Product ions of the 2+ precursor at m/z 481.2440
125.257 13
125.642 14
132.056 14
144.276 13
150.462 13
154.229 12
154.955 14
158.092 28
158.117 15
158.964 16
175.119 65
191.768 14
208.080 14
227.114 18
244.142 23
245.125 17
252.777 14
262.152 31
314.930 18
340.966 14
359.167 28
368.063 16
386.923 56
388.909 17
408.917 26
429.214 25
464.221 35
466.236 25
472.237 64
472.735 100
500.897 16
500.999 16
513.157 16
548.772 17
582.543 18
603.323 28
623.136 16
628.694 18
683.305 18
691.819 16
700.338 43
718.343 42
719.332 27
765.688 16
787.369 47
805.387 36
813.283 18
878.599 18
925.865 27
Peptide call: SRDNNLSR [0.85]; another sequence or form [0.15]
Elemental formula: C36H64N16O15
Theoretical neutral mass: 960.4737 Da
Precursor error: -0.3 ppm
Matched intensity: 47%
Backbone bonds with an ion: 4 of 7
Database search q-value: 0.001
Protein's organism: Schizosaccharomyces pombe
Residues whose order the peaks leave open: S1-R2, N4-L6
Ions assigned: y1 175.119 | y2 262.152 | y5 603.323 | y6 718.343 | b2 244.142 | b3 359.167 | b6 700.338 | b7 787.369 | y1-NH3 158.092 | y2-NH3 245.125 | y7-NH3^2+ 429.214 | b2-NH3 227.114 | b6-NH3 683.305 | precursor-H2O^2+ 472.237 | precursor-NH3^2+ 472.735

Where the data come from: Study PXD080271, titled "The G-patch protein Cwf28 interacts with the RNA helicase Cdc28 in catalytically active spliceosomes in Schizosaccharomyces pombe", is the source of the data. The sample is from Schizosaccharomyces pombe. Conditions of this sample: strain: h- cwf28-TAP::KanMX4; genotype: Cwf28 C-terminally TAP-tagged; material: tandem affinity purification eluate from cells; treatment: bait: Cwf28-TAP; medium: YE + 5S, 32 °C; extract: tandem affinity purification, tryptic digest. The peptides result from digestion with trypsin. Fragment spectra were generated by HCD and measured on LTQ Orbitrap Elite.